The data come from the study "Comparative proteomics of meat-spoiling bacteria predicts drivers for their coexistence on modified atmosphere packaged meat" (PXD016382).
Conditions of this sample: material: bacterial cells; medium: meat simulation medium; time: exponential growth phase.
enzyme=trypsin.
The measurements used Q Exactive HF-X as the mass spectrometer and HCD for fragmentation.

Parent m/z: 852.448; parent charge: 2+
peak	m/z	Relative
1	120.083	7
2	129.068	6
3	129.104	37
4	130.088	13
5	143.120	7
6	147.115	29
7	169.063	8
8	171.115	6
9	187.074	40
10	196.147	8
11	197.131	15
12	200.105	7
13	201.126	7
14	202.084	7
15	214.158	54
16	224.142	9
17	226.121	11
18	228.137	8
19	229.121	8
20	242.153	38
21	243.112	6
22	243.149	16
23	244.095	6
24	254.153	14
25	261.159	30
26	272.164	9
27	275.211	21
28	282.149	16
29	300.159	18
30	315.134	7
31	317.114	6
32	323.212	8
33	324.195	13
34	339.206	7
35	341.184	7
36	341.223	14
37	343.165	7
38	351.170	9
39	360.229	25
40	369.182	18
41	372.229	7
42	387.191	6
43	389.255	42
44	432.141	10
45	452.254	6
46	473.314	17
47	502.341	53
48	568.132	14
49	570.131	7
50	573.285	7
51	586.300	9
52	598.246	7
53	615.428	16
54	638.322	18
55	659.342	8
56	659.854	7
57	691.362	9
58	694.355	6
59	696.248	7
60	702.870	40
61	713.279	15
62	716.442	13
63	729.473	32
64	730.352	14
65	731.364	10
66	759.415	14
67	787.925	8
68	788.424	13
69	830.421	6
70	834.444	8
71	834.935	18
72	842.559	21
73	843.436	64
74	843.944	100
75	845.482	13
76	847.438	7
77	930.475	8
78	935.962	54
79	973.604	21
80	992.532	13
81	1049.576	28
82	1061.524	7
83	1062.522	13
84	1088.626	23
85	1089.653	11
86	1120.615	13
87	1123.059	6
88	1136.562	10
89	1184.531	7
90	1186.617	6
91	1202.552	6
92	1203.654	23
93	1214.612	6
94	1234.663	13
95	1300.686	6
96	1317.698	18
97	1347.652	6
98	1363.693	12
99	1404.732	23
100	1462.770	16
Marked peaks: y1 (147.115) | y2 (275.211) | y3 (389.255) | y4 (502.341) | y5 (615.428) | y6 (729.473) | y7 (842.559) | y8 (973.604) | y9 (1088.626) | y10 (1203.654) | y11 (1317.698) | y12 (1404.732) | y12++ (702.870) | y13++ (759.415) | y14++ (787.925) | b2 (187.074) | b3 (300.159) | b4 (387.191) | b11 (1202.552) | y1-H2O (129.104) | y1-NH3 (130.088) | y3-NH3 (372.229) | y12-NH3++ (694.355) | b2-H2O (169.063) | b3-H2O (282.149) | b4-H2O (369.182) | b7-H2O (713.279) | b11-H2O (1184.531) | a3 (272.164) | parent-H2O++ (843.436) | int(GL-CO) (143.120) | int(GL) (171.115) | int(LS) (201.126) | int(SN) (202.084) | int(LN) (228.137) | int(NK) (243.149) | int(SND) (317.114) | int(SNDD) (432.141) | y14++ iso1 (788.424) | parent-H2O++ iso1 (843.944)
Assignment: EGLSNDDMLNILNKK
ID confidence: 99%
PTMs: none; Formula: C71H122N20O26S; Matched intensity: 53%; Backbone bonds with an ion: 14 of 14; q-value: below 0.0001; Observed mass: 1702.881 Da
Another precursor seems to contribute: QIVENAGFEGSVIVNK, 2+, precursor 852.46. Ions: b2 (242.153) | y2 (261.159) | b3 (341.223) | y3 (360.229) | y4 (473.314) | y7 (716.442) | y8 (845.482) | y10 (1049.576) | y11 (1120.615) | y12 (1234.663) | y14 (1462.770)